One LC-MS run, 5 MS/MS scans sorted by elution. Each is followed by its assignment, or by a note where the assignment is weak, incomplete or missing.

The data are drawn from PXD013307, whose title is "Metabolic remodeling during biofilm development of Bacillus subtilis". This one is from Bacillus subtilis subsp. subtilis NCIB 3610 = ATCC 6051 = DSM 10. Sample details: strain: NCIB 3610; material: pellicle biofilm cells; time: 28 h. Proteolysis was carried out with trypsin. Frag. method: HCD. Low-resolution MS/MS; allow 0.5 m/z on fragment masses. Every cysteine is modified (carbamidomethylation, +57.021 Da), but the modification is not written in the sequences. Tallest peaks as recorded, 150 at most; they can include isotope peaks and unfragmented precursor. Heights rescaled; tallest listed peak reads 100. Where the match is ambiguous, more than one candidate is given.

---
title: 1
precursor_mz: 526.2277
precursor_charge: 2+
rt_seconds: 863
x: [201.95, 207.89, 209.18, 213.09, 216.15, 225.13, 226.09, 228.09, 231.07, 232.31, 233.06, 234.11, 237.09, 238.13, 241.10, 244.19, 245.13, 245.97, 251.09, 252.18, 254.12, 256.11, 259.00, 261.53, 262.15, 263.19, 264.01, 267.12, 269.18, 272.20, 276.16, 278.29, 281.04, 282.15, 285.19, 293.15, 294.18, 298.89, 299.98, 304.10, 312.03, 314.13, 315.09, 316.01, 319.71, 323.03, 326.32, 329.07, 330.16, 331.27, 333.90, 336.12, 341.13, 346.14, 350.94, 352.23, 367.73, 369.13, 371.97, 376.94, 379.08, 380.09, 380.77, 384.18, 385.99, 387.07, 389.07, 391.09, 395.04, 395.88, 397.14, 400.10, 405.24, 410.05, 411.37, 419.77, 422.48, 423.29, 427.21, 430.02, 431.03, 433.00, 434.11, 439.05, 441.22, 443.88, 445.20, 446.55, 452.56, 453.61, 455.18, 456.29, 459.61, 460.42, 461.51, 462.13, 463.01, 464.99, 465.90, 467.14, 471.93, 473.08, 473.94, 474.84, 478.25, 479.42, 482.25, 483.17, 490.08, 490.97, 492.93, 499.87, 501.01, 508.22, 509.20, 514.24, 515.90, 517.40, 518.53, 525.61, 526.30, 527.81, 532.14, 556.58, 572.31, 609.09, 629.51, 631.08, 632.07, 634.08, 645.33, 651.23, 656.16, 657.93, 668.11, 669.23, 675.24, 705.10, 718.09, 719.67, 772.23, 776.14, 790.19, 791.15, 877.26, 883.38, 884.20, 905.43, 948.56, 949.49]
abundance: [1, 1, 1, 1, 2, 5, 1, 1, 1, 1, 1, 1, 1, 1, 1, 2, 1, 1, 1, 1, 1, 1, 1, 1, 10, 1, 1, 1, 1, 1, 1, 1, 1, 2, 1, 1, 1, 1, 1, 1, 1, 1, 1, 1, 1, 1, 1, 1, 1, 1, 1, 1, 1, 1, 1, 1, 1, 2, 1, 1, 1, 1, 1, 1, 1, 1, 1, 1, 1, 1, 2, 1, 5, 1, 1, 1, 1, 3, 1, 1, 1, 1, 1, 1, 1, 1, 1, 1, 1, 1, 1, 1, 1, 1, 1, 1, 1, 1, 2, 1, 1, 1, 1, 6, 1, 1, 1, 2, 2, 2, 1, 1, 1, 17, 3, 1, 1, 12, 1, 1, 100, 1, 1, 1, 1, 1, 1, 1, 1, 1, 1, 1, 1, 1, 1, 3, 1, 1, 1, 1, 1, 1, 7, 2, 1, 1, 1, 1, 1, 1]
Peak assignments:
517.40  p-H2O^2+
262.15  y2
790.19  b6
244.19  y2-H2O
791.15  b6 iso1
397.14  y6^2+
267.12  y4^2+
259.00  b2
877.26  b7
241.10  b2-H2O
675.24  b5
Best hit: EEMERDSR
Certainty: 0.50

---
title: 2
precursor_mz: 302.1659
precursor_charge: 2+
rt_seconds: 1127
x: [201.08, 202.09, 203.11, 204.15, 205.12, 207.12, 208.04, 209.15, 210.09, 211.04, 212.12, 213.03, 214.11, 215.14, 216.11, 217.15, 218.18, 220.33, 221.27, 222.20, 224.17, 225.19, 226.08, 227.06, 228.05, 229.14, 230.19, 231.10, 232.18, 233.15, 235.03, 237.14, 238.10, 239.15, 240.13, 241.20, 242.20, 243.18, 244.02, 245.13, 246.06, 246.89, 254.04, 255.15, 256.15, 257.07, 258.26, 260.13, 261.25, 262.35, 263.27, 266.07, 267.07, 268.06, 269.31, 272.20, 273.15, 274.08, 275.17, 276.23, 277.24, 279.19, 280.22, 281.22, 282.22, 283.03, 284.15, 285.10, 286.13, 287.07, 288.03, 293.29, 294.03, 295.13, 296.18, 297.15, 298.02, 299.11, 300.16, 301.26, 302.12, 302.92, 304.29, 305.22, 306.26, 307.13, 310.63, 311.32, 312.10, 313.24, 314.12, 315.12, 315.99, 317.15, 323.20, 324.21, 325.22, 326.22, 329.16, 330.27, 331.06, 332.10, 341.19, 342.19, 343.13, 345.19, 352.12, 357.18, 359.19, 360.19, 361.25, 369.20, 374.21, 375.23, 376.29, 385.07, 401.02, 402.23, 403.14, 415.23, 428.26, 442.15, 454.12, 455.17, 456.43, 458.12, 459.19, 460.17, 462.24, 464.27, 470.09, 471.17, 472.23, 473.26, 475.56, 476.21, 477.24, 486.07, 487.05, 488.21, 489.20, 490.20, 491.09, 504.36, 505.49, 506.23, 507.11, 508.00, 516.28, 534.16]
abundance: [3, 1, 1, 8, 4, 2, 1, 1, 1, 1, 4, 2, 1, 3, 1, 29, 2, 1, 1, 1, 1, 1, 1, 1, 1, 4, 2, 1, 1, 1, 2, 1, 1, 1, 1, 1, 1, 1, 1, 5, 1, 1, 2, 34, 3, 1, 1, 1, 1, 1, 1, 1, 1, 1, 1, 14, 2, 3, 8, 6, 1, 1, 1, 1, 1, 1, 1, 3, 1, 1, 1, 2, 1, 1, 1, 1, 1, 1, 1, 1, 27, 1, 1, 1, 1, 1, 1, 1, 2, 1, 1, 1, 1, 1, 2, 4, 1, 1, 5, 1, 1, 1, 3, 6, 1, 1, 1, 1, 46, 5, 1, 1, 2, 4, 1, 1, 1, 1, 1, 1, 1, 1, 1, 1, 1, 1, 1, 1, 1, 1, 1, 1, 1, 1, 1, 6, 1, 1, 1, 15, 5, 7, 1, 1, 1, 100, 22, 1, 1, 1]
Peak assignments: nothing assigned
Best hit: unknown

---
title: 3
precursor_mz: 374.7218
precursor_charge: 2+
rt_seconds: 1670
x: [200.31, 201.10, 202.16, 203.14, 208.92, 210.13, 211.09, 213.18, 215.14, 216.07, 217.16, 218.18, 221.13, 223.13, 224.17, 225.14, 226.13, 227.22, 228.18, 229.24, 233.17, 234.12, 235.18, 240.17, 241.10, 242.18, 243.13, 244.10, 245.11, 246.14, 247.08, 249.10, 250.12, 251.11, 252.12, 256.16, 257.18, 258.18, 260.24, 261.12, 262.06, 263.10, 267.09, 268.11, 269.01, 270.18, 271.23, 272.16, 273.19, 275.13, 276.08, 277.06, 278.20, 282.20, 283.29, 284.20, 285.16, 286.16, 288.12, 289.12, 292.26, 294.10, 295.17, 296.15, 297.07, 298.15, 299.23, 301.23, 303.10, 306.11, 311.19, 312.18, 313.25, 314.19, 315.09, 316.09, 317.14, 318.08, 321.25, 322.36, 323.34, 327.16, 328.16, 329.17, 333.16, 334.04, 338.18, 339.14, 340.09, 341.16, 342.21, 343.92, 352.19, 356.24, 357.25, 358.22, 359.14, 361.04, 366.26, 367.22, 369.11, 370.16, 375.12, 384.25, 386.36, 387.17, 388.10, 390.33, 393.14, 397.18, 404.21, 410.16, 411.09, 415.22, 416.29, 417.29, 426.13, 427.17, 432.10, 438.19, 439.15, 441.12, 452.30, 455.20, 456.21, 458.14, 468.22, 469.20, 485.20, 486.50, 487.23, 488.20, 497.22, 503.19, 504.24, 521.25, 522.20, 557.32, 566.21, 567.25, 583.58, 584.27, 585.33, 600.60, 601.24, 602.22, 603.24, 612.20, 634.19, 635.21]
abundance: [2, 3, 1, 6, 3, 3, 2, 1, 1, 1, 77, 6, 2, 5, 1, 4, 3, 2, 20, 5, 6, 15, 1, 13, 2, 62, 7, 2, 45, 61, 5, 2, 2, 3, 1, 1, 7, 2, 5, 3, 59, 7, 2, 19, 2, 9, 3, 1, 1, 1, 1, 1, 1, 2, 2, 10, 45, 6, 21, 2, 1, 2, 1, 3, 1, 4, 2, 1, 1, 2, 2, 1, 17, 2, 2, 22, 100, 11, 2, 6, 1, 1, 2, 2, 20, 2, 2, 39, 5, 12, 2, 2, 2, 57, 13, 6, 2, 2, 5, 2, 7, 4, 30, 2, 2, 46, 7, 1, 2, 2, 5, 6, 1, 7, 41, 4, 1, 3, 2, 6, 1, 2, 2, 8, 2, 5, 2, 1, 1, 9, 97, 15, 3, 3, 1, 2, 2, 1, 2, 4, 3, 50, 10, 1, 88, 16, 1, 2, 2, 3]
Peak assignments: nothing assigned
Best hit: unassigned

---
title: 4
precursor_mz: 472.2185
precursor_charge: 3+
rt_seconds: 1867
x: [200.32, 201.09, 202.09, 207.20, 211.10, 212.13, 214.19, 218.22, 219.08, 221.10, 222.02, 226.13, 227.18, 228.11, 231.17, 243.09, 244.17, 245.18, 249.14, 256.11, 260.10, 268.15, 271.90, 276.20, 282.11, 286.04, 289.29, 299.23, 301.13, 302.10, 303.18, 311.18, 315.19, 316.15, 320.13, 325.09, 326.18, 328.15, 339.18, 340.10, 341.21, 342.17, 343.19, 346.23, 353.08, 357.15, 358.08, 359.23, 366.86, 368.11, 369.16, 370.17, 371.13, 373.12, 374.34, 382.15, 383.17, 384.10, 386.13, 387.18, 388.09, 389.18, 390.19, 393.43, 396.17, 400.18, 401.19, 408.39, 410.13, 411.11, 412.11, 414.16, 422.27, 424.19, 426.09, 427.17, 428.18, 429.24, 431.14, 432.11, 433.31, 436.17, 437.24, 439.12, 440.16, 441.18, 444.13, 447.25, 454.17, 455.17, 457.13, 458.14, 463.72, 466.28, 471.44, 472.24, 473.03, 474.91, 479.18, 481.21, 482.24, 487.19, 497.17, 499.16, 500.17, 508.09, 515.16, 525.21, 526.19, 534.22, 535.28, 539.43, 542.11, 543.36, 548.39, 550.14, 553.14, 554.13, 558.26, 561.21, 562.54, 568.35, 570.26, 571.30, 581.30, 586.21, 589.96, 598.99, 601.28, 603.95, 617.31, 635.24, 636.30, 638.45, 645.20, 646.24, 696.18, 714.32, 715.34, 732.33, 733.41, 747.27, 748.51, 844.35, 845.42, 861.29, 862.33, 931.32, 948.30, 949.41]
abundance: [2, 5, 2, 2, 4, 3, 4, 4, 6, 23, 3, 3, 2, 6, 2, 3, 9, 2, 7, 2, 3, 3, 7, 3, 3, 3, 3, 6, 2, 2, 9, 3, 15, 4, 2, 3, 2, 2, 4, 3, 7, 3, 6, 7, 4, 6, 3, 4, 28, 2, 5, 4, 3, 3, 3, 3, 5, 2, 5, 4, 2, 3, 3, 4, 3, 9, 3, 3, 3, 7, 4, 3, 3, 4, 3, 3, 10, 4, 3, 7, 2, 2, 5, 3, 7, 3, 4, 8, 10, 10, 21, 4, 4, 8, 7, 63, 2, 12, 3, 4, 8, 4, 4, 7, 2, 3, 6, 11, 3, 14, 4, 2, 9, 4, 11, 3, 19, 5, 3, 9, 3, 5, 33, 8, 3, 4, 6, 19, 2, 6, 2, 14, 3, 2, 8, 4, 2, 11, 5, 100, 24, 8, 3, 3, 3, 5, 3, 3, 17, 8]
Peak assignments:
598.99  y9^2+
948.30  y7
474.91  y7^2+
548.39  y8^2+
303.18  y2
561.21  y4
747.27  y5
949.41  y7 iso1
219.08  b2
320.13  b3
Best hit: SMTFSNWEEKR
Certainty: 0.90

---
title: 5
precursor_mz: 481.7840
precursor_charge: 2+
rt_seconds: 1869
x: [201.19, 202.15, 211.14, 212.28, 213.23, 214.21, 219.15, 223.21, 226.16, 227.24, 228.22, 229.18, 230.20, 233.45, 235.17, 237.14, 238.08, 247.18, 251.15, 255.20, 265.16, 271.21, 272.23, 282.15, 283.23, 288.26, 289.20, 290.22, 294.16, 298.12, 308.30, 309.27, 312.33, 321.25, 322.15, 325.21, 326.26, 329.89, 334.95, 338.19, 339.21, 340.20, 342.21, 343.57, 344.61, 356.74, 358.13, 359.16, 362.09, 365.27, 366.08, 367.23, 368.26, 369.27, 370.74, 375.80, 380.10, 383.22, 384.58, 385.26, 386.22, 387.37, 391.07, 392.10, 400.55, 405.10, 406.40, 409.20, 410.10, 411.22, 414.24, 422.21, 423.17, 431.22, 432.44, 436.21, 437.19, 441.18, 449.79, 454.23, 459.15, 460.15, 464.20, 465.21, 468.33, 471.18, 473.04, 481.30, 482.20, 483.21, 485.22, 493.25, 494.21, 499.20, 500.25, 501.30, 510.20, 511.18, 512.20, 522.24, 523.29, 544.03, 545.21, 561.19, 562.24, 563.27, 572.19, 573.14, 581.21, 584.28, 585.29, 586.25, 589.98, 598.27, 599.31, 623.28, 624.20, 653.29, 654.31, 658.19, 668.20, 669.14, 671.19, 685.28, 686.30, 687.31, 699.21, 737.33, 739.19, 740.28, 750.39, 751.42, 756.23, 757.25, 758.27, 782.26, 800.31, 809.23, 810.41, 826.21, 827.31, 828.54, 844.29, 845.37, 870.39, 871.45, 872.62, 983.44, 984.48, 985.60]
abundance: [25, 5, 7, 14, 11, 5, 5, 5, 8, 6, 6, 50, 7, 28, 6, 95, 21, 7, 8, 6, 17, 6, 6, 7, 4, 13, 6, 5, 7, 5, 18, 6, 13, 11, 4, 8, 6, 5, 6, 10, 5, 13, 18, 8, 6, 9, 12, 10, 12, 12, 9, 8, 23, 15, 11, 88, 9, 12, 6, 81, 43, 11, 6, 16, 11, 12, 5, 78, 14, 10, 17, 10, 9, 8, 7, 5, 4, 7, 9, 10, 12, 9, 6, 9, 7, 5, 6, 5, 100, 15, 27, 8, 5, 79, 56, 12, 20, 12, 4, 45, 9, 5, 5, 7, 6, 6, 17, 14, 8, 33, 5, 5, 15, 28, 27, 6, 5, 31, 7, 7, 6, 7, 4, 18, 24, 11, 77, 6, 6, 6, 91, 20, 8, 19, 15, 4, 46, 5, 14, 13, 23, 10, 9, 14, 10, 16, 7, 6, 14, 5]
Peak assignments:
750.39  y6
375.80  y6^2+
409.20  y3
522.24  y4
653.29  y5
751.42  y6 iso1
410.10  y3 iso1
312.33  y2
523.29  y4 iso1
282.15  a3
294.16  y2-H2O
654.31  y5 iso1
441.18  b4
Best hit: VIPMIPHR
Certainty: 0.90